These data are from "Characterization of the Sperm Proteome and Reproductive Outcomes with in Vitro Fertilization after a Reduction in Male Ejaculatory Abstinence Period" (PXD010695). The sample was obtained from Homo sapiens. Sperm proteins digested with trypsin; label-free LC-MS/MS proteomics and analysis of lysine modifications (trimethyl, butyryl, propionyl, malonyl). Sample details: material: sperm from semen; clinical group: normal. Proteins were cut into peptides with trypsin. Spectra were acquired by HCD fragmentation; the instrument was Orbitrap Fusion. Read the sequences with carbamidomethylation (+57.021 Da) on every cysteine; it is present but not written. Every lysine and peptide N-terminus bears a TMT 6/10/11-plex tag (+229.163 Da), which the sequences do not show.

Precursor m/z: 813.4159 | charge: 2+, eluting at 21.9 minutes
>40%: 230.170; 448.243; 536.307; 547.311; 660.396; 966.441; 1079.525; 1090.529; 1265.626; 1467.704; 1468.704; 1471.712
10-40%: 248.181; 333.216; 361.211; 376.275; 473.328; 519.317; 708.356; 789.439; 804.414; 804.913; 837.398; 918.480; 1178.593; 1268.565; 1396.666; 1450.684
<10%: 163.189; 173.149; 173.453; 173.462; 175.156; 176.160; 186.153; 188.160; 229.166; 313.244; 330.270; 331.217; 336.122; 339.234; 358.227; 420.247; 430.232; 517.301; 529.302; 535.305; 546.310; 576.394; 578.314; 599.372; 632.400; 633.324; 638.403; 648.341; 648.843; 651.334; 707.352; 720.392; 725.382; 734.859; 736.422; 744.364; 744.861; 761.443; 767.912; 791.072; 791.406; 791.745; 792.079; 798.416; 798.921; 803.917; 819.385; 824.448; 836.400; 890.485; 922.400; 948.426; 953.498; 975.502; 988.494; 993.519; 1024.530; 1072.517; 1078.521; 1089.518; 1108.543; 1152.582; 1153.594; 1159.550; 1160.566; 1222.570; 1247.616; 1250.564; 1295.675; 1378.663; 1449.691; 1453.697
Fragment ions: y2 = 536.307, tag ion = 230.170, b3 = 547.311, b8 = 1090.529, y7 = 1079.525, b2 = 448.243, y6 = 966.441, b4 = 660.396, y9 = 1265.626, b5 = 789.439, y4 = 708.356, b1 = 361.211, y5 = 837.398, precursor-H2O 2+ iso1 = 804.913, b6 = 918.480, y1 = 376.275, a1 = 333.216, precursor-H2O 2+ = 804.414, a3 = 519.317, y8 = 1178.593, y3 = 651.334, a2 = 420.247, y6-H2O = 948.426, b7 = 975.502, b3-H2O = 529.302, b9 = 1250.564, a4 = 632.400, a6 = 890.485, a5 = 761.443, y5-H2O = 819.385, a9 = 1222.570, b2-H2O = 430.232, b8-H2O = 1072.517, y9-H2O = 1247.616, y3-H2O = 633.324
Best candidate: MSVIEEGDCK
Confidence: 99%
Modified residues: only the fixed ones
Chemical formula: C62[13C]8H118N14[15N]2O23S2
Monoisotopic mass: 1624.8206 Da
Bond coverage: 9 of 9
Protein: Glycogen phosphorylase, brain form (PYGB, P11216)
Neutral mass: 1624.817 Da
Residues whose order the peaks leave open: none